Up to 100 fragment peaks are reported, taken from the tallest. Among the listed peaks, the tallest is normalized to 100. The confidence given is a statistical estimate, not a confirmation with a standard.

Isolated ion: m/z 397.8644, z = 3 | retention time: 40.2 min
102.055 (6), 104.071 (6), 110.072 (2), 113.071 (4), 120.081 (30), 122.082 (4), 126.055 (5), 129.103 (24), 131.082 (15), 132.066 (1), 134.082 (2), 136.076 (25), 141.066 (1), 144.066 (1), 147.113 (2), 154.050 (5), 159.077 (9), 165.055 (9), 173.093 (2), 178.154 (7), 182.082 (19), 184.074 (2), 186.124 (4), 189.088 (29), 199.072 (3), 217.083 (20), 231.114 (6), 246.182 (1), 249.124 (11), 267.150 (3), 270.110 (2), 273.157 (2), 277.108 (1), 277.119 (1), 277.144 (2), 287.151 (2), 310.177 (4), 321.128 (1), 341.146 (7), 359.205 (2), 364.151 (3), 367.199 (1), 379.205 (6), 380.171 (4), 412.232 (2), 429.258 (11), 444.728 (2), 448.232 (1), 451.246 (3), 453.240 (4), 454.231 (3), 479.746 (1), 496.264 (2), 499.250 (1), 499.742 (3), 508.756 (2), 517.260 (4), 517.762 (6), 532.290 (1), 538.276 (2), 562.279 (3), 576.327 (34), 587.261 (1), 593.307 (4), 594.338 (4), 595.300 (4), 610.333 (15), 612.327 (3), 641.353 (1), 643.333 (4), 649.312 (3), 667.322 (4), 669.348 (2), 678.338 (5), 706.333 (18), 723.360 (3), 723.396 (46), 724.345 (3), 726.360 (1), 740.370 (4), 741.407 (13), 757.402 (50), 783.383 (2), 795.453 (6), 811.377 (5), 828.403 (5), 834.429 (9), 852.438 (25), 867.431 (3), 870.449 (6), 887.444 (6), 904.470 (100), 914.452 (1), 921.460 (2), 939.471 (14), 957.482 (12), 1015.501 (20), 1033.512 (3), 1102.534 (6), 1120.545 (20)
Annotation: 102.055 is Imm-E, 120.081 is Imm-F, 131.082 is a2, 136.076 is Imm-Y, 141.066 is b2-18, 159.077 is b2, 182.082 is y1, 186.124 is int. GK, 189.088 is int. SE-28, 199.072 is int. SE-18, 217.083 is int. SE, 249.124 is int. EF-28, 270.110 is b3-18, 273.157 is int. SGK, 277.119 is int. EF, 310.177 is y2, 364.151 is int. SEF, 367.199 is y3, 379.205 is y6^2, 429.258 is int. RSGK, 448.232 is int. FRSG, 451.246 is int. FFR, 454.231 is y4, 517.260 is y8^2, 538.276 is int. FFRS, 593.307 is y5-17, 610.333 is y5, 740.370 is y6-17, 757.402 is y6, 887.444 is y7-17, 904.470 is y7, 1015.501 is y8-18, 1033.512 is y8, 1102.534 is y9-18, 1120.545 is y9
Interpretation: ASEFFRSGKY
P(correct): 0.99
Molecular formula: C55H78N14O16; Theoretical neutral mass: 1190.5720 Da; Mass error: -0.5 ppm; Bonds covered: 9 of 9; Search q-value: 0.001; From protein: Alpha-enolase (ENO1, P06733); Residues: 248-257; Species: Homo sapiens; Measured neutral mass: 1190.571 Da; Order taken from the database: none

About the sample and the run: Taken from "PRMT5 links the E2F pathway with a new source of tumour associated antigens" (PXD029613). The sample comes from Homo sapiens. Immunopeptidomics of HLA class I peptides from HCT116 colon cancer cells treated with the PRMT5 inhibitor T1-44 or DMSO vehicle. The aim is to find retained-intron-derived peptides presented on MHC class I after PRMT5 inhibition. The peptides were measured without protease digestion. Acquired on Orbitrap Fusion Lumos.